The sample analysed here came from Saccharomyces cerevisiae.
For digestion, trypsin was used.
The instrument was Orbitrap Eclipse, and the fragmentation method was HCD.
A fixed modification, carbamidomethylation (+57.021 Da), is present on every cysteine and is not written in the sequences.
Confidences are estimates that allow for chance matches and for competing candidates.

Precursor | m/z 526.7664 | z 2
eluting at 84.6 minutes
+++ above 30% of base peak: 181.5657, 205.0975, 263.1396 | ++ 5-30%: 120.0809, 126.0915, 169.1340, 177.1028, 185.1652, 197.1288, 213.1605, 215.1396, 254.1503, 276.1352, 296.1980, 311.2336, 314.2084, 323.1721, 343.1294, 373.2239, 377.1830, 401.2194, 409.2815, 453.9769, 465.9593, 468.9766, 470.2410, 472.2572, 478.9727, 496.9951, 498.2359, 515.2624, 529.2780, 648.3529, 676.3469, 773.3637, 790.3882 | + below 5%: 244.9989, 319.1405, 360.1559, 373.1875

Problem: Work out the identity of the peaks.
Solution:
263.1396	y2
377.1830	y3
205.0975	b2
276.1352	b3
373.1875	b4
472.2572	b5
529.2780	b6
676.3469	b7
790.3882	b8
360.1559	y3-NH3
773.3637	b8-NH3
177.1028	a2
648.3529	a7
169.1340	PV-CO internal
197.1288	PV internal
254.1503	PVG internal
319.1405	GFN internal
401.2194	PVGF internal
515.2624	PVGFN internal
120.0809	imm. F

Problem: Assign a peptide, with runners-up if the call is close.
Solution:
#1 FGAPVGFNPF (confidence 99%)